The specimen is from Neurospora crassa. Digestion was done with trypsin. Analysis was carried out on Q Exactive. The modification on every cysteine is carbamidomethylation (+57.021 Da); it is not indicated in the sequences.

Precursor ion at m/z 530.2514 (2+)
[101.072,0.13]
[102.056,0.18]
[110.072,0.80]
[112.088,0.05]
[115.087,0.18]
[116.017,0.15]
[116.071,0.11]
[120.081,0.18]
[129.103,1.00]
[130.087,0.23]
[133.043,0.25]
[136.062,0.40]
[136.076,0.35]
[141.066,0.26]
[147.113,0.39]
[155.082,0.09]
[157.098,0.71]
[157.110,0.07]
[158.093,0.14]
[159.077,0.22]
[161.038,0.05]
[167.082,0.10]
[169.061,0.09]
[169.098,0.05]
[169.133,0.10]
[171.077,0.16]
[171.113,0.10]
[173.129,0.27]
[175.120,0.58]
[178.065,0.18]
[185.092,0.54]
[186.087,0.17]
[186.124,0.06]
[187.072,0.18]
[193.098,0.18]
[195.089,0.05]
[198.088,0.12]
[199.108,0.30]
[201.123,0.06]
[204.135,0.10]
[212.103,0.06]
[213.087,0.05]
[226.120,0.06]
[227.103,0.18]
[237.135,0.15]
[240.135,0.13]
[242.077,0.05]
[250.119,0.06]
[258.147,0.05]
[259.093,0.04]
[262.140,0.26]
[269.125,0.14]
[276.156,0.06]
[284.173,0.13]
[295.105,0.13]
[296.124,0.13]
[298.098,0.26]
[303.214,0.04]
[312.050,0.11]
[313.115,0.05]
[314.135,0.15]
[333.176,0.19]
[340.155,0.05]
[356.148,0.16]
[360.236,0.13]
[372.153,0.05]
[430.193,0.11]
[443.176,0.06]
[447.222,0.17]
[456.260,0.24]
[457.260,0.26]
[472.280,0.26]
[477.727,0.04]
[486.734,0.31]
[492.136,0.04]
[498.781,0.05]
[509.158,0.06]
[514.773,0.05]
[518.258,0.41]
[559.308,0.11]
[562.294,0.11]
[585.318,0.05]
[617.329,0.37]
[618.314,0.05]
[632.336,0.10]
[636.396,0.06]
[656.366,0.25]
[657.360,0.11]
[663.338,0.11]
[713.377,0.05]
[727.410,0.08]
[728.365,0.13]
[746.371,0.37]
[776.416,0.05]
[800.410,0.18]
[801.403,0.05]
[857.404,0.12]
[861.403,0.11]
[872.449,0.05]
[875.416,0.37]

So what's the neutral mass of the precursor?
Result 1058.488 Da; calc: (m/z − 1.00728) × 2.

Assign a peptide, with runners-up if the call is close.
  SPEEVANADK: confident

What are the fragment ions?
immonium E at 102.056 | y1-H2O at 129.103 | y1-NH3 at 130.087 | y1 at 147.113 | a2 at 157.098 | b2-H2O at 167.082 | b2 at 185.092 | y2 at 262.140 | b3-H2O at 296.124 | b3 at 314.135 | y3 at 333.176 | int PEE at 356.148 | int ANAD at 372.153 | y4-NH3 at 430.193 | b4 at 443.176 | y4 at 447.222 | y9-H2O²⁺ at 477.727 | y9²⁺ at 486.734 | y5 at 518.258 | y6 at 617.329 | y7-H2O at 728.365 | y7 at 746.371 | y8-H2O at 857.404 | y8 at 875.416

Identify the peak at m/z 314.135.
You are looking at b3 at m/z 314.135, which corresponds to the first 3 residues (SPE), charge 1+.

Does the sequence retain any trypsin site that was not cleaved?
No, none.

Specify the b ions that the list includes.
b2, b3 and b4.

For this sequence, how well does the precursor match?
Expected m/z 530.2513; deviation +0.2 ppm.